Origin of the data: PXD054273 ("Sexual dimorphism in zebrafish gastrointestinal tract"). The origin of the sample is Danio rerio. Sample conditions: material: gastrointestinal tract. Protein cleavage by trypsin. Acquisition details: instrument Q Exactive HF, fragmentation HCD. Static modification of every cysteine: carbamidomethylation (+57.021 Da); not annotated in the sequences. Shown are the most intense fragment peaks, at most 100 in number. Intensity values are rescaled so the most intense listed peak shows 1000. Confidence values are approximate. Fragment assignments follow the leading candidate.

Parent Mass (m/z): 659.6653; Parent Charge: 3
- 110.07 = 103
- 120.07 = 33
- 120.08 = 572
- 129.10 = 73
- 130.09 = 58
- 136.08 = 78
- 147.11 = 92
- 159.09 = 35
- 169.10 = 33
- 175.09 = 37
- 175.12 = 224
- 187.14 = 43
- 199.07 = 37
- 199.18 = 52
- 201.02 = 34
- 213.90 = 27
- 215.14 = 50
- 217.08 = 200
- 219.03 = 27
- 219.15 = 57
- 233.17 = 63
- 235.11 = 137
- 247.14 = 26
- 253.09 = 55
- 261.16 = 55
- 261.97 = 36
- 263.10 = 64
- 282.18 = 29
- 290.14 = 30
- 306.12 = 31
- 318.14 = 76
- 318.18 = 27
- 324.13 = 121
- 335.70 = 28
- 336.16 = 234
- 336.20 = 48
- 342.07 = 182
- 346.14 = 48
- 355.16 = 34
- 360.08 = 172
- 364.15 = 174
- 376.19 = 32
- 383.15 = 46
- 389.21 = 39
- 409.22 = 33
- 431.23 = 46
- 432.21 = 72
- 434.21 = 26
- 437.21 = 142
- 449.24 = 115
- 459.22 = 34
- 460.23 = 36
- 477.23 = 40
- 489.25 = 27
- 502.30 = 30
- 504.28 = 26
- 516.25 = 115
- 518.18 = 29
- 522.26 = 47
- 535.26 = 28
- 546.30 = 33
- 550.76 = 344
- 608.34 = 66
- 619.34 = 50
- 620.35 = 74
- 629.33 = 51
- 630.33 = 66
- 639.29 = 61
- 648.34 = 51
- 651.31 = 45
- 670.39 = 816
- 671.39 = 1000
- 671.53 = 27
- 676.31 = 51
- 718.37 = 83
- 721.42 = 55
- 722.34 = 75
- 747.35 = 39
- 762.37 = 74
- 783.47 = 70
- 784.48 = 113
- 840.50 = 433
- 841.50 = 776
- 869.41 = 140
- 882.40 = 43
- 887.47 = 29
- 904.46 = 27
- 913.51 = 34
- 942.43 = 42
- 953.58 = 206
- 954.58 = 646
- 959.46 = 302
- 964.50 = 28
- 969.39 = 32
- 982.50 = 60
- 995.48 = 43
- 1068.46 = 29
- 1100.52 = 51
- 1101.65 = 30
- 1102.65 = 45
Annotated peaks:
147.11 → y1
261.16 → y2
522.26 → y4
651.31 → y5
722.34 → y6
869.41 → y7
982.50 → y8
247.14 → b2
882.40 → b8
995.48 → b9
129.10 → y1-H2O
130.09 → y1-NH3
964.50 → y8-H2O
219.15 → a2
120.08 → imm. F
136.08 → imm. Y
Top hit: FVGYTEQGLIFAENFNK
P(correct): 0.90
Modified residues: none
Precursor mass error: +3.1 ppm
Matched intensity: 14%
Protein match: MHC class II antigen (mhc2dab, Q8MGW8)
Position in protein: 64-80
Taxon: Danio rerio
Probably mixed in: TNFLGLPALVDR (2+, m/z 658.37): y1 175.12, y2 290.14, y3 389.21, y4 502.30, y6 670.39, y7 783.47, y8 840.50, y9 953.58